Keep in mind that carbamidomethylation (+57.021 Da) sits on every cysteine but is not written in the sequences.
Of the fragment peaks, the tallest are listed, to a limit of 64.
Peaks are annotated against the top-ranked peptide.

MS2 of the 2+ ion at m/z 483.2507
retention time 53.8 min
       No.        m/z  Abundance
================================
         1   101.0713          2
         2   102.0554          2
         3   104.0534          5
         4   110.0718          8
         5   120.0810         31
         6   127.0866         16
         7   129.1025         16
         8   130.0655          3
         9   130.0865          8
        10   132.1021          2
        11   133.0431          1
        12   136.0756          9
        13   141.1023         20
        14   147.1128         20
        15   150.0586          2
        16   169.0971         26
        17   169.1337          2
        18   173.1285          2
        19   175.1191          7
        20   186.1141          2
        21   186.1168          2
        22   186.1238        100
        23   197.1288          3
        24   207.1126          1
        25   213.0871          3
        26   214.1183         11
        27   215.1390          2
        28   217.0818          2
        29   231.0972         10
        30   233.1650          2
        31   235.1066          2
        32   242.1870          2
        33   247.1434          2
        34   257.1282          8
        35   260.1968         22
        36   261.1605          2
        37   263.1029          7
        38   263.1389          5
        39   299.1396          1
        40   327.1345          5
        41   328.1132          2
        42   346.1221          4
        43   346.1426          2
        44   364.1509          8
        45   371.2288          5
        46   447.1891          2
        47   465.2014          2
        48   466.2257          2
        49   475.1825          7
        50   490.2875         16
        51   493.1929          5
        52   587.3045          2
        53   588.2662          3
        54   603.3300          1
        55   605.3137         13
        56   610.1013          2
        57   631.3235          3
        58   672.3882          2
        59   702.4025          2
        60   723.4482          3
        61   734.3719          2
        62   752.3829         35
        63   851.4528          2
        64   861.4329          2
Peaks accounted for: 147.1128 [y1 +K]; 260.1968 [y2 +L]; 490.2875 [y4 +TE]; 605.3137 [y5 +D]; 752.3829 [y6 +F]; 851.4528 [y7 +V]; 214.1183 [b2 +NV]; 129.1025 [y1-H2O]; 130.0865 [y1-NH3]; 242.1870 [y2-H2O]; 371.2288 [y3-H2O]; 587.3045 [y5-H2O]; 734.3719 [y6-H2O]; 186.1238 [a2]; 213.0871 [internal TE-H2O]; 217.0818 [internal DT]; 231.0972 [internal TE]; 235.1066 [internal FD-CO]; 247.1434 [internal VF]; 263.1029 [internal FD]; 328.1132 [internal DTE-H2O]; 346.1221 [internal DTE]; 346.1426 [internal FDT-H2O]; 364.1509 [internal FDT]; 493.1929 [internal FDTE]; 102.0554 [Imm-E]; 120.0810 [Imm-F]
Peptide call: NVFDTELK, 0.99
Mods: none
Precursor error: +0.3 ppm
Intensity explained: 67%
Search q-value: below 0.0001
Measured neutral mass: 964.487 Da
Cleavage: one end was not made by the enzyme
Residues whose order the peaks leave open: T5-E6

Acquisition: The sample was obtained from Homo sapiens. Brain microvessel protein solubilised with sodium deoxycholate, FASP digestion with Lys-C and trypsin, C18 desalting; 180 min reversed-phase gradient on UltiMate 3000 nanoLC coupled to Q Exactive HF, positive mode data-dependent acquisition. The enzyme used for digestion was trypsin. Run on Q Exactive HF, fragmented with HCD.